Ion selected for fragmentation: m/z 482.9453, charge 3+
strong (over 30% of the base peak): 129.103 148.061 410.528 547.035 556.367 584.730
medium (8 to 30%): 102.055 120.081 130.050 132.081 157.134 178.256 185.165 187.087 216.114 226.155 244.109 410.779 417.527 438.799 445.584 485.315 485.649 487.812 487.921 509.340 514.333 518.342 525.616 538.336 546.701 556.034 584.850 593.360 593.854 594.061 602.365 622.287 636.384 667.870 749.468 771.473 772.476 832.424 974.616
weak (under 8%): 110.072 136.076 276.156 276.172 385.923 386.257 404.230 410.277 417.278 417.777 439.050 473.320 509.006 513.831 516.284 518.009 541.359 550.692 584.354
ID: GWQTPKIYLRGK
Reliability: 99%
Modifications: none; Calculated mass: 1445.8143 Da; Mass error: -0.2 ppm; Intensity explained: 28%; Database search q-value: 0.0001; Source protein: Small ribosomal subunit protein mS38 (AURKAIP1, Q9NWT8); Protein positions: 188-199; Species: Homo sapiens; Neutral mass: 1445.814 Da; Order not shown by the fragments: G1-W2, P5-K6, L9-K12
Ions assigned: y1-H2O = 129.103 | imm. Y = 136.076 | a2 = 216.114 | b2 = 244.109 | y4 = 473.320 | y8 2+ = 487.812 | y9 2+ = 538.336 | y10-H2O 2+ = 593.360 | y10-NH3 2+ = 593.854 | y10 2+ = 602.365 | y5 = 636.384 | y6 = 749.468 | y8 = 974.616

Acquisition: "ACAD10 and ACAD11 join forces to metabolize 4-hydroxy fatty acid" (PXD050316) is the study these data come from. Species of origin: Homo sapiens. Sample details: material: cell lysate affinity pull-down; extract: anti-HA pull-down. Protein cleavage by Glu-C. Instrument used: Orbitrap Fusion Lumos. Fragmentation used: HCD.